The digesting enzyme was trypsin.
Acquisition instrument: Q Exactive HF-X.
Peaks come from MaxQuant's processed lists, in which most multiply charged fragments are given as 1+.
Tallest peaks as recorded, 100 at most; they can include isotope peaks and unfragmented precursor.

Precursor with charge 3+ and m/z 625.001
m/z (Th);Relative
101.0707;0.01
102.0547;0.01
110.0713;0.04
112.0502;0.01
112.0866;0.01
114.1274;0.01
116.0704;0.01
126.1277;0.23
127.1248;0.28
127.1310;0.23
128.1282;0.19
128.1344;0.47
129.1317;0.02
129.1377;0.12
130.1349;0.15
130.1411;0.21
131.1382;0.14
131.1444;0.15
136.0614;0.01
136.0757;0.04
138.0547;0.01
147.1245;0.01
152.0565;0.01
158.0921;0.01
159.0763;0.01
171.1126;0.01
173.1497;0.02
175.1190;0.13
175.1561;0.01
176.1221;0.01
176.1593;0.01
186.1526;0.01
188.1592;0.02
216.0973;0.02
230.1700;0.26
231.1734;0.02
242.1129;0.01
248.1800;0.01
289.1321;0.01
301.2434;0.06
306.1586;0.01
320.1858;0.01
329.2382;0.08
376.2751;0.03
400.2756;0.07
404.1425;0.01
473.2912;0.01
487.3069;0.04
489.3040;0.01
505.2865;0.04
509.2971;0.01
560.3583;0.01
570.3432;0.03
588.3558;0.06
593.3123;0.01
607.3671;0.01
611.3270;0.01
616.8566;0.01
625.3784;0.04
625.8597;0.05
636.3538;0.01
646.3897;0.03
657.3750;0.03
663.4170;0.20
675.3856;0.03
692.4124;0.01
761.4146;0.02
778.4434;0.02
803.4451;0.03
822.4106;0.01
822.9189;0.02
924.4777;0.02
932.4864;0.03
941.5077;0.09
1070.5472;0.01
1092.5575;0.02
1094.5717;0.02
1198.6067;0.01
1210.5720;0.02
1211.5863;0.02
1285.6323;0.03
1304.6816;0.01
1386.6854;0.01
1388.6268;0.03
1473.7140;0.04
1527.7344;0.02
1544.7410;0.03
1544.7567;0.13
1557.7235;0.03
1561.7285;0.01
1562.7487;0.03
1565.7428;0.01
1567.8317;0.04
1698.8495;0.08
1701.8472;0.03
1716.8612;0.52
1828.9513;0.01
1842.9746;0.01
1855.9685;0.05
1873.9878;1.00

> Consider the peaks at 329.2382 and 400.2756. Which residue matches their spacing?
Gap of 71.0374 observed, consistent with residue mass 71.0371 for alanine (A).

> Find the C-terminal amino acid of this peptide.
Residue: arginine (R).

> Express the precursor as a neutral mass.
1871.981 Da, from (m/z − 1.00728) × 3.

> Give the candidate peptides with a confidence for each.
[TMT6plex]-VASTSQEYDK[TMT6plex]MR - 0.99

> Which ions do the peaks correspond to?
imm(Q) = 101.0707, imm(E) = 102.0547, imm(R-NH3) = 112.0866, reporter ion = 126.1277, reporter ion = 127.1248, reporter ion = 127.1310, reporter ion = 128.1282, reporter ion = 128.1344, reporter ion = 129.1317, reporter ion = 129.1377, reporter ion = 130.1349, reporter ion = 130.1411, reporter ion = 131.1382, reporter ion = 131.1444, imm(Y) = 136.0757, y1-NH3 = 158.0921, y1 = 175.1190, y1 iso1 = 176.1221, tag ion = 230.1700, tag ion iso1 = 231.1734, y2-NH3 = 289.1321, a1 = 301.2434, y2 = 306.1586, b1 = 329.2382, b2 = 400.2756, b3 = 487.3069, a4 = 560.3583, b4-H2O = 570.3432, b4 = 588.3558, int YDK[TMT6plex] = 636.3538, y3-NH3 = 646.3897, b5-H2O = 657.3750, y3 = 663.4170, b5 = 675.3856, y4-NH3 = 761.4146, y4 = 778.4434, b6 = 803.4451, y5-NH3 = 924.4777, b7 = 932.4864, y5 = 941.5077, y6 = 1070.5472, y7 = 1198.6067, b9 = 1210.5720, y8 = 1285.6323, y9 = 1386.6854, y10 = 1473.7140, y11-NH3 = 1527.7344, y11 = 1544.7567, b10 = 1567.8317

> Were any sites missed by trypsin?
1, on the C-terminal side of K10.

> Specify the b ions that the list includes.
b1, b2, b3, b4, b5, b6, b7, b9 and b10.

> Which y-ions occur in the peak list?
y1, y2, y3, y4, y5, y6, y7, y8, y9, y10 and y11.